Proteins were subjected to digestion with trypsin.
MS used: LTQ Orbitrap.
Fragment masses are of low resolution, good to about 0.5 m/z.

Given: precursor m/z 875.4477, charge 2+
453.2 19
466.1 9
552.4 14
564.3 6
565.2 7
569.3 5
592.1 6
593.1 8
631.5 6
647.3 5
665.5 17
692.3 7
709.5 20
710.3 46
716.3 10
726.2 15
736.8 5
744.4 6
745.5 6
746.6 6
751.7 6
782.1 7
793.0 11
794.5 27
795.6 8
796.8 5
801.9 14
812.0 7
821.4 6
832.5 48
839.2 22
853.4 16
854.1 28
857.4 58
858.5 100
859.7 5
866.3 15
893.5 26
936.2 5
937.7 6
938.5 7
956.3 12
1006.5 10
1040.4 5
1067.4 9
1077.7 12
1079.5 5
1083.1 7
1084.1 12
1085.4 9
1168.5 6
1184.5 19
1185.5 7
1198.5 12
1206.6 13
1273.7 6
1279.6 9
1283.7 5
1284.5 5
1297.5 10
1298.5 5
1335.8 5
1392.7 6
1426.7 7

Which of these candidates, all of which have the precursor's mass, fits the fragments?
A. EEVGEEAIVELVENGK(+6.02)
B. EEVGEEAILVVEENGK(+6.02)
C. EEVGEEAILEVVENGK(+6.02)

Selected: A, EEVGEEAIVELVENGK(+6.02).

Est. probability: 99%
Peaks accounted for:
ion	m/z
y4	453.2
y5	552.4
y6-H2O	647.3
y6	665.5
a7	716.3
b7-H2O	726.2
b7	744.4
y14^2	746.6
y7	794.5
y7+i	795.6
y15-H2O^2	801.9
b8-H2O	839.2
b8	857.4
precursor-H2O^2	866.3
y8	893.5
b9-H2O	938.5
b9	956.3
y9	1006.5
b10-H2O	1067.4
y10	1077.7
b10	1085.4
b11	1198.5
y11	1206.6
b12-H2O	1279.6
b12	1297.5
b12+i	1298.5
y12	1335.8
y13	1392.7
b13	1426.7